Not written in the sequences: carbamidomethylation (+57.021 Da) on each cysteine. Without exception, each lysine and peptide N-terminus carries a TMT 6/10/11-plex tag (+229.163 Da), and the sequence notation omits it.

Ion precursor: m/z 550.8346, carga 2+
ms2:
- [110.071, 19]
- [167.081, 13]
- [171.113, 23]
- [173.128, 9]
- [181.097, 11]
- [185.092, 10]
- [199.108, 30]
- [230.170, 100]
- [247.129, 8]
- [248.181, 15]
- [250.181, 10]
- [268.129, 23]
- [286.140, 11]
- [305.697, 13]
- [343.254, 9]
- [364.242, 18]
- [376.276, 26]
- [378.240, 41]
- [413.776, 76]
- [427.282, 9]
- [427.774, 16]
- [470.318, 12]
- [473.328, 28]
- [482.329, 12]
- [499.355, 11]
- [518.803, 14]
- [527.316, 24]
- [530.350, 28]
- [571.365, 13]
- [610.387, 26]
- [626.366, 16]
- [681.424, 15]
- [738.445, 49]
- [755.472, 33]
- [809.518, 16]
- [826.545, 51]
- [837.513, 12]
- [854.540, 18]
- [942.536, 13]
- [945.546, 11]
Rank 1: IRQAGVID (confidence 95%)
PTMs: only the fixed ones; Formula: C45[13C]4H86N13[15N]O14; Calculated monoisotopic mass: 1099.6552 Da; Precursor error: -0.5 ppm; Share of listed intensity explained: 45%; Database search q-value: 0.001; Species: Mus musculus; Observed mass: 1099.655 Da
Fragment ions: tag ion = 230.170 | y2+ = 247.129 | b1+ = 343.254 | b5++ = 378.240 | b6++ = 427.774 | b2-NH3+ = 482.329 | b2+ = 499.355 | b3-NH3+ = 610.387 | b4-NH3+ = 681.424 | b5-NH3+ = 738.445 | b5+ = 755.472 | a6+ = 826.545 | b6-NH3+ = 837.513 | b6+ = 854.540

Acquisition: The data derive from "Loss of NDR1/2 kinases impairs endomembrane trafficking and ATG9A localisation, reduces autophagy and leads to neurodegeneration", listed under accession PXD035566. The biological material was derived from Mus musculus. Experimental condition: strain: C57BL/6J background; material: hippocampus; time: postnatal day 20; extract: total proteome (phospho-enrichment flow-through), high-pH reversed-phase fraction; tmt mix: 5 control and 5 Ndr1/2 double knockout hippocampi; fraction: high-pH fraction 4. The digesting enzyme was trypsin. MS instrument: Orbitrap Eclipse | fragmentation: HCD.